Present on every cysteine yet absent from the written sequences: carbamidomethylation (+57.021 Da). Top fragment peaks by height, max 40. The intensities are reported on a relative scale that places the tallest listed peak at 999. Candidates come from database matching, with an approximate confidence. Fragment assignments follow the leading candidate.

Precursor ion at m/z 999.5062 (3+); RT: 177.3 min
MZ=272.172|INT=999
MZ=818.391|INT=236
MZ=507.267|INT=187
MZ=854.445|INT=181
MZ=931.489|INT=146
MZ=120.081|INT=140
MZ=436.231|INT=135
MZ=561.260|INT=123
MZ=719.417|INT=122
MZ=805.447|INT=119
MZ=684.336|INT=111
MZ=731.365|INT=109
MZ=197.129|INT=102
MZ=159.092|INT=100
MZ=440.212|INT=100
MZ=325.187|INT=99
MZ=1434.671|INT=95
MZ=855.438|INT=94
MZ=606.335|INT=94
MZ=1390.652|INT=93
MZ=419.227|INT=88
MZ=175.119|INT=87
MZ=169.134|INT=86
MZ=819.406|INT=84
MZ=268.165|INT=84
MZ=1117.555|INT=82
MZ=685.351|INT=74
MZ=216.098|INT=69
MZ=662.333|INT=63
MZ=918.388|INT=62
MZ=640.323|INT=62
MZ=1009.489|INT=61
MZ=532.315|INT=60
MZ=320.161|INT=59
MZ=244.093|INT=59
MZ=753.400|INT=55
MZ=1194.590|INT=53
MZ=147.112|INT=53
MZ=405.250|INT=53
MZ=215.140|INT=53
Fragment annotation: y1 +R 175.119, y2 +P 272.172, y5 +SSD 561.260, y7 +GI 731.365, y8 +S 818.391, y9 +I 931.489, y10 +W 1117.555, y13 +GDT 1390.652, b3 +VAP 268.165, b8 854.445, int. PV-CO 169.134, int. PV 197.129, int. TN 216.098, int. QD 244.093, int. PVQ 325.187, int. PVQD 440.212, int. PVVTNE 640.323, int. PVQDML 684.336, imm W 159.092
Peptide call: VAPVQDMLPVVTNEIGDTWISGISSDPR [probable]
Modified residues: none | Formula: C131H210N34O44S | Calculated mass: 2995.4961 Da | Explained intensity: 62% | Backbone bonds with an ion: 10 of 27 | Source protein: Uncharacterized protein (DPMN_014660, A0A9D4NA31) | Residues: 320-347 | Observed mass: 2995.497 Da

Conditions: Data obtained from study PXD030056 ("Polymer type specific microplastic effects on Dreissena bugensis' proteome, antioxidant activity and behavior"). Biological source: Dreissena rostriformis bugensis. The sample: material: digestive gland. Peptides were generated by digestion with trypsin. The instrument used was Q Exactive HF-X.